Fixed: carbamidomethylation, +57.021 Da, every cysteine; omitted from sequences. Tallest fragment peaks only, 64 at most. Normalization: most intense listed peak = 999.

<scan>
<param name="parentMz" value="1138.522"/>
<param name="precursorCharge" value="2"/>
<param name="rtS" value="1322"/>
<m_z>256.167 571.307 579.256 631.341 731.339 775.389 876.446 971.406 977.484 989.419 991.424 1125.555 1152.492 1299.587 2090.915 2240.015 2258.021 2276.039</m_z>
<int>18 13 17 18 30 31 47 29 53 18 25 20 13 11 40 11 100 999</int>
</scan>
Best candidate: ALALDSCEEYFTTGSAEGNIK - high, 90%
PTMs: only the fixed ones; Monoisotopic mass: 2275.0314 Da; Bond coverage: 9 of 20; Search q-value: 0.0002; Protein's organism: Mus musculus
Matched peaks: 256.167 [b3]; 571.307 [b6]; 631.341 [y6]; 731.339 [b7]; 775.389 [y8]; 876.446 [y9]; 971.406 [b9-18]; 977.484 [y10]; 989.419 [b9]; 1152.492 [b10]; 2276.039 [parent]

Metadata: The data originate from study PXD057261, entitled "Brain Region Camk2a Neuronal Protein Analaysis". Taxon: Mus musculus. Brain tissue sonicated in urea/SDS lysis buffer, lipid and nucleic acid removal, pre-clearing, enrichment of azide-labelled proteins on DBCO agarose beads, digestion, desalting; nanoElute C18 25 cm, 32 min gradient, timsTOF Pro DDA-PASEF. Sample conditions: extract: BONCAT-labelled protein enrichment (DBCO beads). The proteins underwent trypsin digestion. Instrument for these spectra: timsTOF Pro.